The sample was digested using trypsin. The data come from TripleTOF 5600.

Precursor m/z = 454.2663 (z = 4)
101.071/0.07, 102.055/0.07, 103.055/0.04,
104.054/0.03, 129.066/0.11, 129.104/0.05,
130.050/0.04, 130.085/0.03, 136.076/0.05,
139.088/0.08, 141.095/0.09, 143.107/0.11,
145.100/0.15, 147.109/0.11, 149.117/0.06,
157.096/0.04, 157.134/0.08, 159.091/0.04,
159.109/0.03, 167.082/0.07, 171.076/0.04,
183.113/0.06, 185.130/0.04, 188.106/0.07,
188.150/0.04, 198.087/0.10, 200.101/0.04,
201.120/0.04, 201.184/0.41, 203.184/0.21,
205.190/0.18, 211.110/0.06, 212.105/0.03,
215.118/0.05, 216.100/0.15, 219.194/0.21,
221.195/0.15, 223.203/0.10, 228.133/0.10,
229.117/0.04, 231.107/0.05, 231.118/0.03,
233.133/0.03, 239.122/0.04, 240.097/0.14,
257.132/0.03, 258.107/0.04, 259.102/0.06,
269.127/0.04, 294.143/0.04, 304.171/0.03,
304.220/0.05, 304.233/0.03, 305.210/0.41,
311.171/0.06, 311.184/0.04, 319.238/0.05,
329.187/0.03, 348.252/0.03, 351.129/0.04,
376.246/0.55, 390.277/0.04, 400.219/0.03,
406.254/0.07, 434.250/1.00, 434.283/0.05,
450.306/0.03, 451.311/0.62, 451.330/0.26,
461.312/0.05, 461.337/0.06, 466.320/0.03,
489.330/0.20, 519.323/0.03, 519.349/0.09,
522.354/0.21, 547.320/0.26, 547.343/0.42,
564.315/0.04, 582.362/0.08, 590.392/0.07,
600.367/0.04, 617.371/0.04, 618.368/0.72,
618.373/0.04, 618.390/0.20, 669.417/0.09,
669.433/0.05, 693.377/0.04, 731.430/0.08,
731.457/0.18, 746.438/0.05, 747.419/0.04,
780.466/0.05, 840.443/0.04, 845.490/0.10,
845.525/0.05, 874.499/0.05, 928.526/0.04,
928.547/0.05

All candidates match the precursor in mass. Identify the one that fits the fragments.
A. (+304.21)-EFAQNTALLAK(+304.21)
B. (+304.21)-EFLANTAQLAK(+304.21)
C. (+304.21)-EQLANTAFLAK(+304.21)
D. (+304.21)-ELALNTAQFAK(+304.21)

(+304.21)-ELALNTAQFAK(+304.21) (D).

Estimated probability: 99%
Assignments: b1 at 434.250, y1 at 451.311, b2 at 547.343, whole tag at 305.210, y2 at 522.354, b4 at 731.457, b5 at 845.490, y3 at 669.417, a2 at 519.349, a3 at 590.392, imm Q at 101.071, a1 at 406.254, imm E at 102.055, y4-NH3 at 780.466, y1-NH3 at 434.283, b6-H2O at 928.547, b3-H2O at 600.367, b3 at 618.373